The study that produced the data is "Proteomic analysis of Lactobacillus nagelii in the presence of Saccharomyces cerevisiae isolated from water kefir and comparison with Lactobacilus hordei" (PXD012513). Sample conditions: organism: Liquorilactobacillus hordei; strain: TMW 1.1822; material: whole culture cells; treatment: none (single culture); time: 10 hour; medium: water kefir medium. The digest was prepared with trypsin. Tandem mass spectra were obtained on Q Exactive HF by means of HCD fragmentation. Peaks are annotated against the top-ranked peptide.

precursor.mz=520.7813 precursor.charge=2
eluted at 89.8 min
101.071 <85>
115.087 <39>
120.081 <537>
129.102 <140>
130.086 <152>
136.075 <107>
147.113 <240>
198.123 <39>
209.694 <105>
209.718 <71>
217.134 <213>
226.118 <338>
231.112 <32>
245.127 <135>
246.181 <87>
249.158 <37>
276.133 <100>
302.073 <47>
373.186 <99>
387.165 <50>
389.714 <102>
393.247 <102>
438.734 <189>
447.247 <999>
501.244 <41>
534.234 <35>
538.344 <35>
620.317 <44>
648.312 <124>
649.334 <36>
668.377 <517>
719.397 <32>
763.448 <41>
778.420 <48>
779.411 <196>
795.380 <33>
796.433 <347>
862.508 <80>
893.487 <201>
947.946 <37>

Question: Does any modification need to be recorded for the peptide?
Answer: Negative.

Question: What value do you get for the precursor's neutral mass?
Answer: Take the m/z, subtract 1.00728, multiply what remains by 2, and you get 1039.548 Da.

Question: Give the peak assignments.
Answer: y1 +K (147.113), y2 +V (246.181), y3 +F (393.247), y6 +FGA (668.377), y7 +Q (796.433), y8 +P (893.487), y8^2 (447.247), b2 +FP (245.127), b3 +Q (373.186), b6 +FGA (648.312), b7 +F (795.380), y1-18 (129.102), y1-17 (130.086), y7-17 (779.411), y8-17^2 (438.734), a2 (217.134), a6 (620.317), int PQ-28 (198.123), int PQ (226.118), int QF (276.133), int PQFGA (501.244), imm Q (101.071), imm F (120.081)

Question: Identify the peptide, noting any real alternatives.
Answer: FPQFGAFVK
Reliability: 99%

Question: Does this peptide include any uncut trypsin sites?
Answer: Count: 0.